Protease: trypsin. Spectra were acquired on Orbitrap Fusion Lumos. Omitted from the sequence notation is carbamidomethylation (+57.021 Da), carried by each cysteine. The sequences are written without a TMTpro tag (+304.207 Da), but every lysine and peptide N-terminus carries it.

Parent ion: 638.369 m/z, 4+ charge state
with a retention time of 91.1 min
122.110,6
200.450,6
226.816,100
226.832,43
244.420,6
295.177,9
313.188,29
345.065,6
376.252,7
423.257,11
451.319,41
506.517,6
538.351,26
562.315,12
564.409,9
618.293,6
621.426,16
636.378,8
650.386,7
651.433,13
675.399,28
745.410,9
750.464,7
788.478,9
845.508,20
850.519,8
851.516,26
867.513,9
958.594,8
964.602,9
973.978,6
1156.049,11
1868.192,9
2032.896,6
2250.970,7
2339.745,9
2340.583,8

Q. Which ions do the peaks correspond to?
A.
- y1, 451.32
- y2, 538.35
- y3, 651.43
- y5, 867.51
- b1, 376.25
- b3, 562.32
- b4, 675.40
- b5, 788.48
- b6, 845.51
- b7, 958.59

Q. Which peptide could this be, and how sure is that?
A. AADIIGIGINGVDAVSELSK
Confidence: confident, 99%
Could also be: none close

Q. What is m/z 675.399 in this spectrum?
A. The identity of the m/z 675.399 peak is b4: the first 4 residues (AADI), charge 1+.

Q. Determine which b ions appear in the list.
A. b1, b3, b4, b5, b6 and b7.

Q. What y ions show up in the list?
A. y1, y2, y3 and y5.